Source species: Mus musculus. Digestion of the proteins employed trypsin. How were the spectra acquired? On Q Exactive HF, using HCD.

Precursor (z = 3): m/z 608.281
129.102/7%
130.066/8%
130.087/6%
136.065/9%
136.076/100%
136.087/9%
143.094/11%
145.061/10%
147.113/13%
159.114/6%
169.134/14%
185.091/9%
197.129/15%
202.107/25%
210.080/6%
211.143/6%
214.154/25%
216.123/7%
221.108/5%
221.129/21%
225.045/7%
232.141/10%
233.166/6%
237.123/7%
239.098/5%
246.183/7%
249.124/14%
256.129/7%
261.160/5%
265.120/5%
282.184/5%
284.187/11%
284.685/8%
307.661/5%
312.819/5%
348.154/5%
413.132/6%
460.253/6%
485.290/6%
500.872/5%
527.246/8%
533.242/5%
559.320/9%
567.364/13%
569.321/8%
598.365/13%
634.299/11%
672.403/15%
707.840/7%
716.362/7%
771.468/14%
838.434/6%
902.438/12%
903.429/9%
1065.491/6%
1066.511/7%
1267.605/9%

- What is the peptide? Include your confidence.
  1. SGYTFTTYWM(+15.99)HWVK | 98%

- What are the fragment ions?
    147.113 y1
  246.183 y2
  569.321 y4
  716.362 y5
  902.438 y6
  1065.491 y7
  1267.605 y9
  634.299 y9^2
  707.840 y10^2
  145.061 b2
  129.102 y1-H2O
  130.087 y1-NH3
  838.434 y6-CH4SO
  136.076 immonium Y

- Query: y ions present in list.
  y1, y2, y4, y5, y6, y7, y9 and y10.

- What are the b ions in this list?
  b2.

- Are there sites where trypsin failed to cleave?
  Zero.